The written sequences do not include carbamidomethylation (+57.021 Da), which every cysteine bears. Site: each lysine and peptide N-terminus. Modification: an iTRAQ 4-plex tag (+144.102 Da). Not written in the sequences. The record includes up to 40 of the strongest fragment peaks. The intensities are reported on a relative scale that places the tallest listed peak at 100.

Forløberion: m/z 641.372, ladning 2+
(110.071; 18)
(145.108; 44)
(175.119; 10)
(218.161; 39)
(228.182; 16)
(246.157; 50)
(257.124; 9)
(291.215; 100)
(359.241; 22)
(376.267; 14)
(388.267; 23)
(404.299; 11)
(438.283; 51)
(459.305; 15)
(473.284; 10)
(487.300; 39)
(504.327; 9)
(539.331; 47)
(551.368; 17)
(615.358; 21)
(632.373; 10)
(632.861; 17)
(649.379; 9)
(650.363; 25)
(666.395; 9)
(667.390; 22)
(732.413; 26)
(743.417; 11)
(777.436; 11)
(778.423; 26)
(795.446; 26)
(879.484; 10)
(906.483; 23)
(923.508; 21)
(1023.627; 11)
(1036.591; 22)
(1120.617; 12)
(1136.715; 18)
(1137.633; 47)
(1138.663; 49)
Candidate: TLQQQTFK 0.99
Modified residues: only the fixed ones
Monoisotopic mass: 1280.7332 Da
Explained intensity: 68%
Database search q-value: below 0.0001
Neutral mass: 1280.729 Da
Peak labels: {"291.215": "y1", "438.283": "y2", "539.331": "y3", "667.390": "y4", "795.446": "y5", "923.508": "y6", "1036.591": "y7", "246.157": "b1", "359.241": "b2", "487.300": "b3", "615.358": "b4", "743.417": "b5", "649.379": "y4-H2O", "650.363": "y4-NH3", "777.436": "y5-H2O", "778.423": "y5-NH3", "906.483": "y6-NH3", "218.161": "a1", "459.305": "a3", "632.373": "p-H2O(2+)", "632.861": "p-NH3(2+)", "257.124": "internal-QQ", "145.108": "tag ion"}

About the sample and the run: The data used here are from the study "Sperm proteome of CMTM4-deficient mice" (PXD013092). Taxon: Mus musculus. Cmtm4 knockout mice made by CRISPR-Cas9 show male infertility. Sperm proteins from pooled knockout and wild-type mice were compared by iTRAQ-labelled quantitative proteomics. Sample conditions: material: sperm; itraq mix: Cmtm4 knockout and wild type. Proteolysis was carried out with trypsin. Measured on Q Exactive.